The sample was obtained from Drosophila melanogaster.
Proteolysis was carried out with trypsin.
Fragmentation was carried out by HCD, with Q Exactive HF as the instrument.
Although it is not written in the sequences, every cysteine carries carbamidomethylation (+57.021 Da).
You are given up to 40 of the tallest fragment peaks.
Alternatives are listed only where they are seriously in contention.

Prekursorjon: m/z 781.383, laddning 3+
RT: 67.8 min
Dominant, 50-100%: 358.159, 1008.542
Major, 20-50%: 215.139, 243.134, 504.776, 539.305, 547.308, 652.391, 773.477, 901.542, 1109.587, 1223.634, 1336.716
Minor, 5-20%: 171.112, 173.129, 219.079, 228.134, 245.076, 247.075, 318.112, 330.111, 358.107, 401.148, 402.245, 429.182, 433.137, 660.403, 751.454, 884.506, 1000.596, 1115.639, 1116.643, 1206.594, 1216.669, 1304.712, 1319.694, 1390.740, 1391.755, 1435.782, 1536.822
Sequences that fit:
- IEDMADMTVLNTPCVLHNLR [almost certain]
Modified residues: only the fixed ones | Calculated mass: 2341.1229 Da | Bond coverage: 12 of 19 | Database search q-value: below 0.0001
Matched peaks: 1008.542 y8 | 358.159 b3 | 1223.634 y10 | 215.139 a2 | 1336.716 y11 | 243.134 b2 | 1109.587 y9 | 539.305 y4 | 652.391 y5 | 504.776 y8(2+) | 318.112 int DMA | 247.075 int DM | 402.245 y3 | 219.079 int DM-28 | 1206.594 y10-17 | 1319.694 y11-17 | 1536.822 y13 | 751.454 y6 | 433.137 int DMAD | 228.134 int LN | 1435.782 y12 | 245.076 int ED